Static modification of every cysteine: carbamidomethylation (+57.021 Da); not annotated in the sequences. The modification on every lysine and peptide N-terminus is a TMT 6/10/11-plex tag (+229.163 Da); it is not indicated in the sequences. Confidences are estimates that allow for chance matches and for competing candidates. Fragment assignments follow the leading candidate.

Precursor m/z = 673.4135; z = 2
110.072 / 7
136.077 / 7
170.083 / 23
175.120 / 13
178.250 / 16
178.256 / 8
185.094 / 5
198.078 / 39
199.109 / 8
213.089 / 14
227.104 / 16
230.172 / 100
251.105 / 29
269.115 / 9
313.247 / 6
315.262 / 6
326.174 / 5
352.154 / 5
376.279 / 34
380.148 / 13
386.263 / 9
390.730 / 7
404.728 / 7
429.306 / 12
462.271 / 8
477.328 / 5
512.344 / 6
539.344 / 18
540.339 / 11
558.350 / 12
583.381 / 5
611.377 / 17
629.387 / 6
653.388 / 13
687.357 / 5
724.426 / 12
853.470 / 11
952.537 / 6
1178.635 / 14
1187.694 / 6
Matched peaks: y1 +K at 376.28, b6-H2O at 952.54, a1 at 315.26, whole tag at 230.17
Peptide: LELQEQK, toss-up, 60%

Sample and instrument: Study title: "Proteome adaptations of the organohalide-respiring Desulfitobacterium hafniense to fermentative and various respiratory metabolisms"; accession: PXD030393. The specimen is from Desulfitobacterium hafniense DCB-2. Sample details: strain: DCB-2; material: cells; extract: OFF-Gel peptide fraction; fraction: 01. Enzymatic digestion was performed using trypsin. The fragmentation method was HCD, and the measurements were made on Orbitrap Fusion Lumos.